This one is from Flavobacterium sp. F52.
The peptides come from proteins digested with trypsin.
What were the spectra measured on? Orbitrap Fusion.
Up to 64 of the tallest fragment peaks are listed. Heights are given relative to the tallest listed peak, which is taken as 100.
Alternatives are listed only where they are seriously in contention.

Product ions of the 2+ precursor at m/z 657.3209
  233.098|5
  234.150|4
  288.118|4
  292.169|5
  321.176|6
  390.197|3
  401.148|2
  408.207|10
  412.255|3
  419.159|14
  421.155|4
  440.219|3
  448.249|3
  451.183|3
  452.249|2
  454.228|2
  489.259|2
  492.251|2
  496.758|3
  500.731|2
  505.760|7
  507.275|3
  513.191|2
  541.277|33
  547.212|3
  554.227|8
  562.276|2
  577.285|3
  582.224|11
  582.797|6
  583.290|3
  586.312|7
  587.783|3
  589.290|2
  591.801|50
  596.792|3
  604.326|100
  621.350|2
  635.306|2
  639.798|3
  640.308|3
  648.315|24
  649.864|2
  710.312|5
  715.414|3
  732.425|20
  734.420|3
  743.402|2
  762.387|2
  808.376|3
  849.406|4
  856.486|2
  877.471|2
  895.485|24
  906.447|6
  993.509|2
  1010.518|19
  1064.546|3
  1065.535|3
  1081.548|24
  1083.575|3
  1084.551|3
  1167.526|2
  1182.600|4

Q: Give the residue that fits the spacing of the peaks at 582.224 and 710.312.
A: Gap of 128.088 observed, consistent with residue mass 128.095 for lysine (K).

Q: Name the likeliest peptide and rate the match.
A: {"MTADYKPVSSSK": "99%"}

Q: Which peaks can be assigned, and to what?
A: 233.098 -> b2; 288.118 -> TAD internal; 321.176 -> y3; 390.197 -> y4-H2O; 401.148 -> b4-H2O; 408.207 -> y4; 412.255 -> KPVS internal; 419.159 -> b4; 448.249 -> y8(2+); 451.183 -> TADY internal; 489.259 -> y5-H2O; 496.758 -> y9-H2O(2+); 505.760 -> y9(2+); 507.275 -> y5; 541.277 -> y10(2+); 554.227 -> a5; 582.224 -> b5; 582.797 -> y11-H2O(2+); 583.290 -> y11-NH3(2+); 586.312 -> y6-H2O; 591.801 -> y11(2+); 604.326 -> y6; 648.315 -> parent-H2O(2+); 710.312 -> b6; 732.425 -> y7; 877.471 -> y8-H2O; 895.485 -> y8; 906.447 -> b8; 1010.518 -> y9; 1081.548 -> y10; 1167.526 -> b11; 1182.600 -> y11

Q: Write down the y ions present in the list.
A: y3, y4, y5, y6, y7, y8, y9, y10 and y11.